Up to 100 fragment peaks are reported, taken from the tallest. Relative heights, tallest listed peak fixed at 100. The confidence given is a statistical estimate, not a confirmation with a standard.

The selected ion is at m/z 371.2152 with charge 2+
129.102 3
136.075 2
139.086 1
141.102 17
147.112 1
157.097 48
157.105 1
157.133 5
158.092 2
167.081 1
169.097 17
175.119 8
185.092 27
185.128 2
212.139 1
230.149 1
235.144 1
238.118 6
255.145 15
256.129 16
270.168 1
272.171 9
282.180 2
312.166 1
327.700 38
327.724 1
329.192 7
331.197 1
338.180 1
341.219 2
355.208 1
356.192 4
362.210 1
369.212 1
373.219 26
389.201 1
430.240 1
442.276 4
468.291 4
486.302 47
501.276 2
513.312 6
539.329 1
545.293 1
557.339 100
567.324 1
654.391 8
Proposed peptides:
  SPAITPR, 99%
Formula: C32H56N10O10
Mass error: -3.0 ppm
Cleavages seen: 6 of 6
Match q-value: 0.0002
Explained peaks: y1 = 175.119, y2 = 272.171, y3 = 373.219, y4 = 486.302, y5 = 557.339, y6 = 654.391, y6^2 = 327.700, b2 = 185.092, b3 = 256.129, b4 = 369.212, y1-NH3 = 158.092, y2-NH3 = 255.145, y3-H2O = 355.208, y3-NH3 = 356.192, y4-H2O = 468.291, y4-NH3^2 = 235.144, y5-H2O = 539.329, y5-H2O^2 = 270.168, b2-H2O = 167.081, b3-H2O = 238.118, a2 = 157.097, a4 = 341.219, p-H2O^2 = 362.210, internal PA-CO = 141.102, internal AI-CO = 157.133, internal PA = 169.097, internal AI = 185.128, internal PAI = 282.180

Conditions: The sample is from Marchantia polymorpha. Protein digestion was performed with trypsin. Fragmentation by HCD; spectra measured on Orbitrap Exploris 480.